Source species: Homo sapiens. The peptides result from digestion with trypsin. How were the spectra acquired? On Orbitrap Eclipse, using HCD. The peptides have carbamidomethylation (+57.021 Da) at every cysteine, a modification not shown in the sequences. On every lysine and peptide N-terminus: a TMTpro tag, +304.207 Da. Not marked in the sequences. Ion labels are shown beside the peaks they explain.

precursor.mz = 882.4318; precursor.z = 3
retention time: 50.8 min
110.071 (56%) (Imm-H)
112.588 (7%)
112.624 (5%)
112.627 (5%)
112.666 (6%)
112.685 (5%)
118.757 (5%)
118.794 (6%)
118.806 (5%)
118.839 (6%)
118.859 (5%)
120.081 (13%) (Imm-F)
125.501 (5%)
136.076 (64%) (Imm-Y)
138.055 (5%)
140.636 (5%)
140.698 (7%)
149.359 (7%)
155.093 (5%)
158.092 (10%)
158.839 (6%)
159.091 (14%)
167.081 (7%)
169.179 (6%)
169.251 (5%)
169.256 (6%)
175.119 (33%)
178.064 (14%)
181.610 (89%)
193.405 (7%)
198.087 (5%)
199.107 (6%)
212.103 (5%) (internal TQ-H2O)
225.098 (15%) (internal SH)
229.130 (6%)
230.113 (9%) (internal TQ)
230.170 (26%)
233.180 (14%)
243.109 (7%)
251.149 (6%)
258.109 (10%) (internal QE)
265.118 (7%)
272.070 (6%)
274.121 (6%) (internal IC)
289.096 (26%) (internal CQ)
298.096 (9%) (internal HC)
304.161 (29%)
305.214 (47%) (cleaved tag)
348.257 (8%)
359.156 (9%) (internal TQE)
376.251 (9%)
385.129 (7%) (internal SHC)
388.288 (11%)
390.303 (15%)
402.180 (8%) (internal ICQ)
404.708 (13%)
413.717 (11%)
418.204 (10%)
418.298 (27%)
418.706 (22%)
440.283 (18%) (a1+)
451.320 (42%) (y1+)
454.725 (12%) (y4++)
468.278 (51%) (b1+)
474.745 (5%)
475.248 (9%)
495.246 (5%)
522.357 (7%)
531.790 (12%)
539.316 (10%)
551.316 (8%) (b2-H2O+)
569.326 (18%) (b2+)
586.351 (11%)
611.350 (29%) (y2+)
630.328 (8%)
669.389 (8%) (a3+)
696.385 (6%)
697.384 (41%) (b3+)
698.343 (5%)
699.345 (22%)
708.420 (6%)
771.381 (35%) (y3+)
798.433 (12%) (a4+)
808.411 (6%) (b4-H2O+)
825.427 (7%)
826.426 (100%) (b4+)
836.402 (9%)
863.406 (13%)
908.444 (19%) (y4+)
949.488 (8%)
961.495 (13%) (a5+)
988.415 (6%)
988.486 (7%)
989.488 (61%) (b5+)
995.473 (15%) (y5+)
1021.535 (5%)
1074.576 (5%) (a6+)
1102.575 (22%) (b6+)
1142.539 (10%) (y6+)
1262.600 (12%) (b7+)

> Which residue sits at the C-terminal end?
The residue is lysine (K).

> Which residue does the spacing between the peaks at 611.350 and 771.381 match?
Gap of 160.031 observed, consistent with residue mass 160.031 for cysteine (C) with carbamidomethylation.

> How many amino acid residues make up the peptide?
It has 15 residues.

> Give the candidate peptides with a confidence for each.
1. YTQEYICQIFSHCCK [0.99]

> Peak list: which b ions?
b1, b2, b3, b4, b5, b6 and b7.

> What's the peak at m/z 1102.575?
Ion: b6+. m/z: 1102.575. Corresponds to the first 6 residues (YTQEYI), charge 1+.

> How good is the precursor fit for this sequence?
The calculated m/z equals 882.4317; accordingly, the error equals +0.1 ppm.

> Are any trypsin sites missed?
The peptide contains none.